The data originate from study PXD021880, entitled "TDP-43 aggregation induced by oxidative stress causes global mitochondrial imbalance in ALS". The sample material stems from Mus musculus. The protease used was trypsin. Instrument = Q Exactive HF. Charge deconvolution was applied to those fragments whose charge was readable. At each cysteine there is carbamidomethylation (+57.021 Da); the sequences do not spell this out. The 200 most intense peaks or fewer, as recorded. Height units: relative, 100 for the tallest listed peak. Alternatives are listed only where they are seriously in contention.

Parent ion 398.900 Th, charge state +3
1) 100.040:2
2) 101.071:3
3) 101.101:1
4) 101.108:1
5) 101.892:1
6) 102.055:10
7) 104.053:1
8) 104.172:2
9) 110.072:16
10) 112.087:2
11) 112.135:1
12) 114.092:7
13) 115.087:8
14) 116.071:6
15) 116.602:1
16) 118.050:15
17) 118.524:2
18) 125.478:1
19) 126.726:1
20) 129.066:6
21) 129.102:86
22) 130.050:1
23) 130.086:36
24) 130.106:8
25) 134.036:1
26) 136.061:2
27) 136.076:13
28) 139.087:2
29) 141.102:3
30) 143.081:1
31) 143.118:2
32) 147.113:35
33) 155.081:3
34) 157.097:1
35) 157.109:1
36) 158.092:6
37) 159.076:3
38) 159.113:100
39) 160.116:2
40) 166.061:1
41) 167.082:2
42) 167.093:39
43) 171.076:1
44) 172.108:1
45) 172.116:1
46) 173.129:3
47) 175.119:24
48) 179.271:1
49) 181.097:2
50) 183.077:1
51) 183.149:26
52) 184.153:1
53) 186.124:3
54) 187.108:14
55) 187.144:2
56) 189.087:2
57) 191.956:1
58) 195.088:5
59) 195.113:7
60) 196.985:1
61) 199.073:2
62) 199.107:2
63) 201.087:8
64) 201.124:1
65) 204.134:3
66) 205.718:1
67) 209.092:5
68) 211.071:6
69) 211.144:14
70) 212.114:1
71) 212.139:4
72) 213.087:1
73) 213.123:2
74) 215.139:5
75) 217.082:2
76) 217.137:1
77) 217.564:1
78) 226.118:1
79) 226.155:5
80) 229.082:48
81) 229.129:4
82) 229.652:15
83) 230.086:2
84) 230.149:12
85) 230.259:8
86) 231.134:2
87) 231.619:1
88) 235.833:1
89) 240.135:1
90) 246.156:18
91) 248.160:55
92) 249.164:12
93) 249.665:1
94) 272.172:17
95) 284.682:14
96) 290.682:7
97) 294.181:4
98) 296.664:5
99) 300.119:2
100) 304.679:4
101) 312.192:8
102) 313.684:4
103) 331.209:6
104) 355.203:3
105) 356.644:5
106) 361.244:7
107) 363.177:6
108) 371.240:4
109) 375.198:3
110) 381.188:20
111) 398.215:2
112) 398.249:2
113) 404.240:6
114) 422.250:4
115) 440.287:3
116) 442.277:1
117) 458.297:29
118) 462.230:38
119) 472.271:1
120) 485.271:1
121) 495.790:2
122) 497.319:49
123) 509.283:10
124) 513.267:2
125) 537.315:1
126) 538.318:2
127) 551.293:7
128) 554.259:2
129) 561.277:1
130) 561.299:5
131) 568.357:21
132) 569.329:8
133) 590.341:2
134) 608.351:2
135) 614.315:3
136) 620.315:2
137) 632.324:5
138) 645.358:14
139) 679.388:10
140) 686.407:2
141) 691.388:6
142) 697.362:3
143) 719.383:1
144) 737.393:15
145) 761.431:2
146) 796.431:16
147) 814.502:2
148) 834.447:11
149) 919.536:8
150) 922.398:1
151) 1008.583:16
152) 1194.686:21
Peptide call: ISSLAPGLSPPR - 75%; else GGRPGLSSLPPR with an M+1 precursor - 10%
Measured neutral mass: 1193.678 Da
Marked peaks, assuming the first: 112.087 immonium R-17, 157.109 y1-18, 158.092 y1-17, 173.129 a2, 175.119 y1, 201.124 b2, 272.172 y2, 304.679 y6-18(2+), 313.684 y6(2+), 472.271 b5, 569.329 b6, 608.351 b7-18, 1194.686 precursor